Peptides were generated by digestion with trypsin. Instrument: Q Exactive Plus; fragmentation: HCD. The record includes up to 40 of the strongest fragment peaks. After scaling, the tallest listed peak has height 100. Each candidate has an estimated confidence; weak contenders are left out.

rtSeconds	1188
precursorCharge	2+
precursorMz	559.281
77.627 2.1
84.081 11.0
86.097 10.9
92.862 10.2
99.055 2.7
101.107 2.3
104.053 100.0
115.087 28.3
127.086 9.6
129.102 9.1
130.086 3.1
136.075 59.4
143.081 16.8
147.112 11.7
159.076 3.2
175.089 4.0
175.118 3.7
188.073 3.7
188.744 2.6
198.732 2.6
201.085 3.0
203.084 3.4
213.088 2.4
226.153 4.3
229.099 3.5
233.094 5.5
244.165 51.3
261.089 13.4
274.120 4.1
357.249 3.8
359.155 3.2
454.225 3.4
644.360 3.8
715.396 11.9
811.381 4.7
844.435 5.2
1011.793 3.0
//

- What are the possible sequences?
  1) AAMEAGTEIPK [99%]

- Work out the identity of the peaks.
  84.08 -> imm. K-NH3, 86.10 -> imm. L/I, 101.11 -> imm. K, 104.05 -> imm. M, 115.09 -> a2, 129.10 -> y1-H2O, 130.09 -> y1-NH3, 143.08 -> b2, 147.11 -> y1, 159.08 -> int GT, 175.09 -> int AM-CO, 201.09 -> int EA, 203.08 -> int AM, 226.15 -> y2-H2O, 233.09 -> int ME-CO, 244.17 -> y2, 261.09 -> int ME, 274.12 -> b3, 357.25 -> y3, 359.16 -> int EAGT, 644.36 -> y6, 715.40 -> y7, 844.44 -> y8

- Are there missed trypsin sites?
  Zero.

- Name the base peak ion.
  Identity of m/z 104.053: imm. M - the immonium ion of methionine.